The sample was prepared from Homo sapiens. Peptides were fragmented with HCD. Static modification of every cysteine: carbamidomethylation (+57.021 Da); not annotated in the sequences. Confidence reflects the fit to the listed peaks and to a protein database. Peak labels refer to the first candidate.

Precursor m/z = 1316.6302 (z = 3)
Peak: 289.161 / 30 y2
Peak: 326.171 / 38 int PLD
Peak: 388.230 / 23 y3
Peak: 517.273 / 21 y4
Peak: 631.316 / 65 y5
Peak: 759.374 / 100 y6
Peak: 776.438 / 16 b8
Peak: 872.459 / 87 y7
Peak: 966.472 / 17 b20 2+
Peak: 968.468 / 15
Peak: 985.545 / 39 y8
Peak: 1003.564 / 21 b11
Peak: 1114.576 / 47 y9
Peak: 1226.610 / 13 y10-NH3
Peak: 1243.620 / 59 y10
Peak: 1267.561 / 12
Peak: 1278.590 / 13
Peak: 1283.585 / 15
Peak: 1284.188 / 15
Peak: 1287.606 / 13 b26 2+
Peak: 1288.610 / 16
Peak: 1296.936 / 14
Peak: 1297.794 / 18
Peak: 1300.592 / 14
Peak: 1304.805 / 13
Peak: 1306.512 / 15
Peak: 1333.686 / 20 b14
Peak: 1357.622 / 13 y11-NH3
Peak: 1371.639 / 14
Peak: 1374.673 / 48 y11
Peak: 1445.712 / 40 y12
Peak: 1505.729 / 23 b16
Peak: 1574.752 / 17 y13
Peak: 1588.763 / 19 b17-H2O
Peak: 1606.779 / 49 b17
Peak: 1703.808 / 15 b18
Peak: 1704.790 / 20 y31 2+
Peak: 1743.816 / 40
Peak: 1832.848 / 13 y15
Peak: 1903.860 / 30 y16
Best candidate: LIGQGAHVGAVNSEGDTPLDIAEEEAMEELLQNEVNR, probability 0.99
Elemental formula: C165H267N47O63S
Calculated mass: 3946.8855 Da
Mass error: -4.2 ppm
Intensity explained: 81%
Cleavages seen: 22 of 36
Protein match: Protein phosphatase 1 regulatory subunit 12A (PPP1R12A, O14974)
Measured neutral mass: 3946.869 Da
Stretches of unproven order: L1-A6, H7-V8, G9-V11, N12-E14, G15-D16, L19-D20, N36-R37